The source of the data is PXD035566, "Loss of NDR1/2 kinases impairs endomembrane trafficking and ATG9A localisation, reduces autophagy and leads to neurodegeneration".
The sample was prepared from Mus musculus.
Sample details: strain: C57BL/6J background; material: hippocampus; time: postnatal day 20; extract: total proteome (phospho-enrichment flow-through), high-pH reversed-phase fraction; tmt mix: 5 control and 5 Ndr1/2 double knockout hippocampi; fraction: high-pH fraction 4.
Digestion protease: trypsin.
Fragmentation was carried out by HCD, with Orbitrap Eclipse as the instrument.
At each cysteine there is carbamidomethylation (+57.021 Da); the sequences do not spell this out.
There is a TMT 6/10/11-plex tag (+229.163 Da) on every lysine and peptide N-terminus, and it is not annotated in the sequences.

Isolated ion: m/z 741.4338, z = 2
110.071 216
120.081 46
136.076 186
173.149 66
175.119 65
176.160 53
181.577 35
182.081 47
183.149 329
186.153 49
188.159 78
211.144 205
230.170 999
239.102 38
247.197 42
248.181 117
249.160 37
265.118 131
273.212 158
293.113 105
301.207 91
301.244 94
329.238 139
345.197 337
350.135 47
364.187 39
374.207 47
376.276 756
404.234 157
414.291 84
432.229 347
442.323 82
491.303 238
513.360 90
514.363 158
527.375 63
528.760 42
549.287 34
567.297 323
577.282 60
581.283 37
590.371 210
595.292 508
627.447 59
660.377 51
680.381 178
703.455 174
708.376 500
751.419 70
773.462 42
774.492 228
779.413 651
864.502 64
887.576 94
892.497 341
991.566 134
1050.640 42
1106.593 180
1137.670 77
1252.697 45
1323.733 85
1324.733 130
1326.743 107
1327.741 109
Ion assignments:
| m/z | ion |
|---|---|
| 376.276 | y1 |
| 491.303 | y2 |
| 590.371 | y3 |
| 703.455 | y4 |
| 774.492 | y5 |
| 887.576 | y6 |
| 1050.640 | y7 |
| 1137.670 | y8 |
| 345.197 | b1 |
| 432.229 | b2 |
| 595.292 | b3 |
| 708.376 | b4 |
| 779.413 | b5 |
| 892.497 | b6 |
| 991.566 | b7 |
| 1106.593 | b8 |
| 577.282 | b3-H2O |
| 404.234 | a2 |
| 567.297 | a3 |
| 680.381 | a4 |
| 751.419 | a5 |
| 864.502 | a6 |
| 364.187 | internal SYL |
| 136.076 | Y immonium |
| 230.170 | tag ion |
What it could be:
* DSYLALVDK, 99%
Formula: C62[13C]8H114N12[15N]2O20
Monoisotopic mass: 1480.8543 Da
Intensity explained: 67%
Backbone bonds with an ion: 8 of 8
From protein: Alsin (Als2, Q920R0)
Residues: 672-680
Protein's organism: Mus musculus
Precursor neutral mass: 1480.853 Da
Stretches of unproven order: none